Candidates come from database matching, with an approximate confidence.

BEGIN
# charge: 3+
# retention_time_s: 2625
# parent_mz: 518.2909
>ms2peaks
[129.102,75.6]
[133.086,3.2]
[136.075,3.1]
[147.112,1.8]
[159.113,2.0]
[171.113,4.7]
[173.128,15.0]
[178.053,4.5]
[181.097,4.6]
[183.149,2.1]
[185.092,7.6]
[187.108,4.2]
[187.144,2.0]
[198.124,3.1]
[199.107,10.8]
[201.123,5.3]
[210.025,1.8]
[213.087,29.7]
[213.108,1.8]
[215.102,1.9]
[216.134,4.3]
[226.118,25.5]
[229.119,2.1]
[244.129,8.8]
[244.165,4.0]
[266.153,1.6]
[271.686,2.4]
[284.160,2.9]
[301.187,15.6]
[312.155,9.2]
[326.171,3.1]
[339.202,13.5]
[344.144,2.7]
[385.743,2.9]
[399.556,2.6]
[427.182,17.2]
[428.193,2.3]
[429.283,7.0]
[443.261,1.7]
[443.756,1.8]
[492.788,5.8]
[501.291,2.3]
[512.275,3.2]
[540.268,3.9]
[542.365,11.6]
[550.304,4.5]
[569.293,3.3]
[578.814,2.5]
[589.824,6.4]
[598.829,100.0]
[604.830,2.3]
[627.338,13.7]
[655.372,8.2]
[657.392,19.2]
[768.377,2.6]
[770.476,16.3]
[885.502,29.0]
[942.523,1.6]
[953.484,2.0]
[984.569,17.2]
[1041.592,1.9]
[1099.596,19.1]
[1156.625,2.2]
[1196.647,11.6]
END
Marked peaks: 129.102 = a1; 147.112 = y1; 173.128 = internal SL-CO; 185.092 = internal PD-CO; 187.108 = internal DV-CO; 201.123 = internal SL; 213.087 = internal PD; 215.102 = internal DV; 216.134 = a2; 226.118 = b2-H2O; 229.119 = internal DL; 244.129 = b2; 244.165 = y2; 271.686 = y5²⁺; 284.160 = y3-NH3; 301.187 = y3; 312.155 = internal PDV; 326.171 = internal LPD; 339.202 = b3-H2O; 344.144 = internal DLD; 385.743 = y7²⁺; 399.556 = y11³⁺; 427.182 = internal PDVD; 429.283 = y4; 492.788 = y9²⁺; 540.268 = internal PDVDL; 542.365 = y5; 550.304 = y10²⁺; 569.293 = b5; 589.824 = y11-H2O²⁺; 598.829 = y11²⁺; 655.372 = y12²⁺; 657.392 = y6; 770.476 = y7; 885.502 = y8; 984.569 = y9; 1099.596 = y10; 1196.647 = y11
Best hit: [+57.0215]-VSLPDVDLDLKGPK (70%)

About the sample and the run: Taxon: Mus musculus. Recorded for this sample: material: keratinocytes; genotype: Cre-inducible TurboID-MAP3K1 transgenic. Proteins were digested with trypsin. Instrument: Orbitrap Eclipse, HCD.